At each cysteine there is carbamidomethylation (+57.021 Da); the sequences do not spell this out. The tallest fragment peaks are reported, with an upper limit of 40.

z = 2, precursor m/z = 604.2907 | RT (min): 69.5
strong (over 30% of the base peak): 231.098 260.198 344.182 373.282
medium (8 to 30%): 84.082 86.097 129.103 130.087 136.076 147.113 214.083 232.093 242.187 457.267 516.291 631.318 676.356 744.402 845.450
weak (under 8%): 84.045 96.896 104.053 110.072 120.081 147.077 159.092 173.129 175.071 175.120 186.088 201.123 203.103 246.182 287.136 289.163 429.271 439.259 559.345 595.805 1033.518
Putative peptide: SSGMTLDNINR
How sure: 99%
Formula: C47H82N16O19S
Theoretical neutral mass: 1206.5663 Da
Explained intensity: 24%
Backbone bonds with an ion: 8 of 10
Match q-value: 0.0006
Specificity: one end was not made by the enzyme
Residues whose order the peaks leave open: N8-I9
Ion assignments: y7 845.450; y5 631.318; immonium L/I 86.097; y6 744.402; b3-H2O 214.083; b3 232.093; y4 516.291; y9 1033.518; b2 175.071; a2 147.077; y2 289.163; y1 175.120; immonium M 104.053

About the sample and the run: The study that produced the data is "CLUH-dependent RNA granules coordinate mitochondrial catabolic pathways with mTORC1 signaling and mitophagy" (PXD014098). The sample material stems from Mus musculus. Conditions of this sample: material: primary hepatocytes; genotype: liver-specific Cluh knockout. The protease used was trypsin. Recorded with HCD fragmentation (instrument: Q Exactive).